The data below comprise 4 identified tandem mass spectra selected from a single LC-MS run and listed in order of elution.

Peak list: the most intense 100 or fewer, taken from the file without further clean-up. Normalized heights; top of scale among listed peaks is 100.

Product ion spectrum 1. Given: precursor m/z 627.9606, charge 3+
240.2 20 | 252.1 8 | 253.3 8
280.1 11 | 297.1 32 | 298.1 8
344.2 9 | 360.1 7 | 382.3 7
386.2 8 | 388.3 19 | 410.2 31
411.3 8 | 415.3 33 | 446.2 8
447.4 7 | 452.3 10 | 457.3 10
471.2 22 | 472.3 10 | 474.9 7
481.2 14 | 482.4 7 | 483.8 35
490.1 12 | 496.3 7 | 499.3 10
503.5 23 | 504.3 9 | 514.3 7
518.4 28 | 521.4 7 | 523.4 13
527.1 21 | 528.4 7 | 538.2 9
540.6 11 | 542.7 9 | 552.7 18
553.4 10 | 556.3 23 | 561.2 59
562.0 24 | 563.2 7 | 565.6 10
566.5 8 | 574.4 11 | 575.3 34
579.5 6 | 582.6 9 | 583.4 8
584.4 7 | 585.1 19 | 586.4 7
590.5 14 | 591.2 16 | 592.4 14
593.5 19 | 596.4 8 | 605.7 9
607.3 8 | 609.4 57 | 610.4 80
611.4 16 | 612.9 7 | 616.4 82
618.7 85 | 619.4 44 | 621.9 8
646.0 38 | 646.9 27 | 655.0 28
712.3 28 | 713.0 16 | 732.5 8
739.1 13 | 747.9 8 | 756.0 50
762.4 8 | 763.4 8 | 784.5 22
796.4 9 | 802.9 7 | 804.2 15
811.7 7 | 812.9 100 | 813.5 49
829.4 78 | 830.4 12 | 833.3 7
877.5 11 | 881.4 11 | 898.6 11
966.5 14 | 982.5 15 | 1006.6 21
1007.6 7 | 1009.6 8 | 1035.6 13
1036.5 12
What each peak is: 388.3 is y3+ +VNR; 503.5 is y4+ +D; 618.7 is y5+ +D; 732.5 is y6+ +N; 829.4 is y7+ +P; 483.8 is y8++ +H; 540.6 is y9++ +I; 591.2 is y10++ +T; 655.0 is y11++ +Q; 756.0 is y13++ +SD; 812.9 is y14++ +N; 574.4 is b5+; 830.4 is y7+ M+1
Sequence: EKNSDQTIHPNDDVNR 0.99
PTMs: none; Calculated mass: 1880.8613 Da; Bond coverage: 11 of 15; Protein match: Fumarate hydratase class II (fumC, P07343); Residues: 119-134; Observed mass: 1880.860 Da

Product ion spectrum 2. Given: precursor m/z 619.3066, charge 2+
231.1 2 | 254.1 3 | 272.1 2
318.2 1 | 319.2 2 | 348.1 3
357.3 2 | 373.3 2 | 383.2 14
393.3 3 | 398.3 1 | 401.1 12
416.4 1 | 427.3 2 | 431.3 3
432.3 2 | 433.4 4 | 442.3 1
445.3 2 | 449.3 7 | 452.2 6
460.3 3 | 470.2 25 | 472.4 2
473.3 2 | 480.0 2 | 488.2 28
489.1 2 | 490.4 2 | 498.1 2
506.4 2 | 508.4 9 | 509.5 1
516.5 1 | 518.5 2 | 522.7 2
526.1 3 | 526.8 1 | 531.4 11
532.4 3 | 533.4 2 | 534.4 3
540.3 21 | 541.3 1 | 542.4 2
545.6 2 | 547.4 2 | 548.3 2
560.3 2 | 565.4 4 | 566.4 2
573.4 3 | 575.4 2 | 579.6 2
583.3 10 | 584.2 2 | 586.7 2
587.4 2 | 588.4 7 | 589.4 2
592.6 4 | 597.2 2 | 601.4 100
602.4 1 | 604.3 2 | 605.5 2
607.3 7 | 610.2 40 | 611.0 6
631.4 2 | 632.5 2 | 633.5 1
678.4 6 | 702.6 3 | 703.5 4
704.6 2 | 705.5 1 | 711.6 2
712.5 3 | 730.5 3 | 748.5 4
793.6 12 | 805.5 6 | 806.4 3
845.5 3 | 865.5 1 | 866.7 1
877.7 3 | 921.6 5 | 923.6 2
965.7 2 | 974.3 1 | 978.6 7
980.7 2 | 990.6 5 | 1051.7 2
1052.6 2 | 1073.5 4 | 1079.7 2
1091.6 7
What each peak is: 393.3 is y3+ +FVK; 508.4 is y4+ +D; 678.4 is y6+ +AV; 793.6 is y7+ +D; 921.6 is y8+ +Q; 978.6 is y9+ +G; 1079.7 is y10+ +T; 540.3 is y10++; 730.5 is b8+; 845.5 is b9+ +D; 1091.6 is b11+ +FV; 531.4 is y10-H2O++; 427.3 is b5-H2O+; 712.5 is b8-H2O+; 1073.5 is b11-H2O+; 610.2 is prec-H2O++; 509.5 is y4+ M+1
Sequence: GTTGQDAVDFVK 0.99
PTMs: none; Calculated mass: 1236.5986 Da; Bond coverage: 8 of 11; Protein match: Transcriptional regulatory protein DesR (desR, O34723); Residues: 33-44; Observed mass: 1236.599 Da

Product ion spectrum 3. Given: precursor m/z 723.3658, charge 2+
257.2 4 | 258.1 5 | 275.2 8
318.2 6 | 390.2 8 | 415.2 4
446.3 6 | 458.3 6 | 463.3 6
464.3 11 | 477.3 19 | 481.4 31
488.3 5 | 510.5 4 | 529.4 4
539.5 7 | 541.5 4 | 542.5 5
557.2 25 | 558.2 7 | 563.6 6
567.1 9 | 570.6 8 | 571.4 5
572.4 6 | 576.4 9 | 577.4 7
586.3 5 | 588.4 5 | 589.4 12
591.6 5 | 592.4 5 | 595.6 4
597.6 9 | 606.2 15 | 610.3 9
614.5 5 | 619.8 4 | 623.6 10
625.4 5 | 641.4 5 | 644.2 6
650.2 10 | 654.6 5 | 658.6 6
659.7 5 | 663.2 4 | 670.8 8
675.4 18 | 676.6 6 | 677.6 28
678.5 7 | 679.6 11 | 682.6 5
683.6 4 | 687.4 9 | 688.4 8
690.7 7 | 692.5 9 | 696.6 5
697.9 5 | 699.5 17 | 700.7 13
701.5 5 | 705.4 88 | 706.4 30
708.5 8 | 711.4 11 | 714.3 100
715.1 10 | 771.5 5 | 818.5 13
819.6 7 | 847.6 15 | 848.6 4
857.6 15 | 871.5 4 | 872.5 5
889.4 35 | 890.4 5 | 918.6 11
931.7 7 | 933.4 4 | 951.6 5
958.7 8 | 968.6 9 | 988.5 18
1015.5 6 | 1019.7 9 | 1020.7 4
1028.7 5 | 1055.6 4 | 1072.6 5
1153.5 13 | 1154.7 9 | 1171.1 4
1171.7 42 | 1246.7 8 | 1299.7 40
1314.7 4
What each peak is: 275.2 is y2+ +QQ; 488.3 is y5+ +GGV; 589.4 is y6+ +T; 889.4 is y9+ +GNE; 988.5 is y10+ +V; 458.3 is b5+; 557.2 is b6+ +V; 614.5 is b7+ +G; 857.6 is b9+ +NE; 958.7 is b10+ +T; 1015.5 is b11+ +G; 1072.6 is b12+ +G; 1171.7 is b13+ +V; 1299.7 is b14+ +Q; 257.2 is y2-H2O+; 572.4 is y6-NH3+; 872.5 is y9-NH3+; 1314.7 is y14-H2O+; 539.5 is b6-H2O+; 711.4 is b8-NH3+; 1055.6 is b12-NH3+; 1153.5 is b13-H2O+; 529.4 is a6+; 714.3 is prec-H2O++; 558.2 is b6+ M+1; 890.4 is y9+ M+1
Sequence: IGSSLVGNETGGVQQ 0.99
PTMs: none; Calculated mass: 1444.7158 Da; Bond coverage: 9 of 14; Protein match: Pyridoxal phosphate homeostasis protein (ylmE, O31727); Residues: 216-230; Observed mass: 1444.717 Da

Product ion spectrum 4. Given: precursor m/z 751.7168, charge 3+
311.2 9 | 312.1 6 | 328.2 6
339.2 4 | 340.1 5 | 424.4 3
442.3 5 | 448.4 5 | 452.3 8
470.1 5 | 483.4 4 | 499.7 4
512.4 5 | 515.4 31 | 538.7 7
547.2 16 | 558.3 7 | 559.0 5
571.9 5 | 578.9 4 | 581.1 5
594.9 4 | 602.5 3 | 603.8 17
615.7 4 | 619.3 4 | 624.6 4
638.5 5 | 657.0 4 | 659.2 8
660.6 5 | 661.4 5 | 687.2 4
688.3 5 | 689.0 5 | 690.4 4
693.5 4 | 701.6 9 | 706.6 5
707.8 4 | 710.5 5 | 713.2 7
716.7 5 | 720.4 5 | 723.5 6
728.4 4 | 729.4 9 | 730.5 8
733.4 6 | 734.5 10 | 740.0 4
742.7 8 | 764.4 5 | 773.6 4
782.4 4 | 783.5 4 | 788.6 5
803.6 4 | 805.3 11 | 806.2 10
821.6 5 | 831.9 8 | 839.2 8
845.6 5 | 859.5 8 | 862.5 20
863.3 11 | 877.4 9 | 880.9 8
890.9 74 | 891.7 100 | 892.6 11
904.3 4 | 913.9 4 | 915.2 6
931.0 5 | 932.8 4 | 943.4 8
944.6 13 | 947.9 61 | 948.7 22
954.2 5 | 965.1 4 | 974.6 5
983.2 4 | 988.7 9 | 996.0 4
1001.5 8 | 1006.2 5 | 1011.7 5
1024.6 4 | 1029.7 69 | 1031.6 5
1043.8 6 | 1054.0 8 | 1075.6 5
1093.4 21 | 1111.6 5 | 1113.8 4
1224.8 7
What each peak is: 448.4 is y4+; 690.4 is y6+ +IE; 803.6 is y7+ +L; 1029.7 is y9+ +PE; 515.4 is y9++; 947.9 is y17++; 764.4 is b8+; 877.4 is b9+ +I; 1111.6 is b11+ +FS; 1093.4 is b11-H2O+; 547.2 is b11-H2O++; 603.8 is b12-H2O++
Sequence: QSGSASDMIFSIPELIETLSK 0.99
PTMs: none; Calculated mass: 2252.1246 Da; Bond coverage: 8 of 20; Protein match: Oxaloacetate tautomerase YisK (yisK, O06724); Residues: 232-252; Observed mass: 2252.129 Da

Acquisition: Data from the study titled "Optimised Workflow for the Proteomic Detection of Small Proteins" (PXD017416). Species sampled: Bacillus subtilis subsp. subtilis str. 168. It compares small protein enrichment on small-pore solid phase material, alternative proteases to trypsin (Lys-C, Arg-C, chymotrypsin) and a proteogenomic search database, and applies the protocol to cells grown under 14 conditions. Conditions of this sample: strain: 168 trp+; material: cells; extract: trypsin digest; method: LTQ Orbitrap Elite, CID. Cleavage enzyme: trypsin. Fragmented by CID. Fragment masses are of low resolution, good to about 0.5 m/z.